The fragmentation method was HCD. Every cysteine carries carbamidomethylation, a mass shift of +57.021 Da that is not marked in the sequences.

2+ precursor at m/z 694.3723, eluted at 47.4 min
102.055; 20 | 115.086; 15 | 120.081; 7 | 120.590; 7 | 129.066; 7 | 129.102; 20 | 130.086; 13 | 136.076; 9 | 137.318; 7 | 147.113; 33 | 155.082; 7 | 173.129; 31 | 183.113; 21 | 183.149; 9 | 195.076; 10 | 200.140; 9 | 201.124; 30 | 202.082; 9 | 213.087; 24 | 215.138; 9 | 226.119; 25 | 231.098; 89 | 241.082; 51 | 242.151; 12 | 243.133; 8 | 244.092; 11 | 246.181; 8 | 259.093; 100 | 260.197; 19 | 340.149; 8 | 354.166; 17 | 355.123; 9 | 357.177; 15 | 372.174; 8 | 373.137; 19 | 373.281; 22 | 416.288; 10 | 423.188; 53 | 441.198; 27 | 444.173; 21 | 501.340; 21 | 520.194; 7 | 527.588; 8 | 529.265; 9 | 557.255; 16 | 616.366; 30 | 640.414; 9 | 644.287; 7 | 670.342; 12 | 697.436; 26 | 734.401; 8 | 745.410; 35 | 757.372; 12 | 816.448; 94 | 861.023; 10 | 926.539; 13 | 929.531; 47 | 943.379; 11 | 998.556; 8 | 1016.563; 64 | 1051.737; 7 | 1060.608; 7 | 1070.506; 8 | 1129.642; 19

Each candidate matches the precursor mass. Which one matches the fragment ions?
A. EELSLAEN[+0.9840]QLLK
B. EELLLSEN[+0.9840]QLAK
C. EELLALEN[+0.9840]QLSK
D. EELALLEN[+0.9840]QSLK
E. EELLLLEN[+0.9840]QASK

A fits best. The number of matched b and y ions is 12 for A, 5 for B, 5 for C, 6 for D and 5 for E.

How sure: 95%
Identified fragments:
102.055  a1
129.102  y1-18
130.086  y1-17
147.113  y1
173.129  int. LS-28
183.113  int. LS-18
201.124  int. LS
215.138  int. EL-28
231.098  a2
241.082  b2-18
242.151  int. QL
243.133  int. EL
244.092  int. N[+0.9840]Q
259.093  b2
260.197  y2
354.166  b3-18
355.123  int. EN[+0.9840]Q-18
357.177  int. N[+0.9840]QL
372.174  b3
373.137  int. EN[+0.9840]Q
373.281  y3
441.198  b4-18
444.173  int. AEN[+0.9840]Q
501.340  y4
616.366  y5
745.410  y6
816.448  y7
929.531  y8
998.556  y9-18
1016.563  y9
1129.642  y10